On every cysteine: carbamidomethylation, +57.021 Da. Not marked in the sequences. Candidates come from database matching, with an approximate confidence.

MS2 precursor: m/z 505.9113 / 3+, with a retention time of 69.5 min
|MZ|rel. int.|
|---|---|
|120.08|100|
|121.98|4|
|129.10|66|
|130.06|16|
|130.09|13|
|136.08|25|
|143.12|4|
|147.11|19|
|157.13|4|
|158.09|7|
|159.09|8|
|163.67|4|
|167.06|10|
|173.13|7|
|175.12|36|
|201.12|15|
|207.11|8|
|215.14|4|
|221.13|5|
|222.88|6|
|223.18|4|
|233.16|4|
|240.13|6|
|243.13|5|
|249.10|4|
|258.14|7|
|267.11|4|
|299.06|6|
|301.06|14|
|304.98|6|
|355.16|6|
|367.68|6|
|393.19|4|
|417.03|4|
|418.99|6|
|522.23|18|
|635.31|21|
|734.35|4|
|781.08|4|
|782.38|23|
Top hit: [Gln->pyro-Glu]-QKDIEHFLEMSR
Reliability: 0.99
Modified residues: cyclisation to pyroglutamate on the N-terminus
Molecular formula: C66H102N18O21S
Mass error: -4.4 ppm
Bonds covered: 7 of 11
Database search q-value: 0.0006
Organism: Mus musculus
Observed mass: 1514.712 Da
Stretches of unproven order: Q1-K2, I4-H6, M10-S11
Interpreted peaks:
120.08 → immonium F
158.09 → y(1)-NH3
175.12 → y(1)
215.14 → IE-CO internal
240.13 → b(2)
243.13 → IE internal
249.10 → EH-H2O internal
267.11 → EH internal
355.16 → b(3)
367.68 → b(6)(2+)
393.19 → y(3)
522.23 → y(4)
635.31 → y(5)
734.35 → b(6)
782.38 → y(6)

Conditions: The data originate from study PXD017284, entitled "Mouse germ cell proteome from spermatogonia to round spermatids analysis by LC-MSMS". Source organism: Mus musculus. Peptides were produced with trypsin as the protease. The mass spectrometer used was Q Exactive HF, with HCD as the fragmentation method.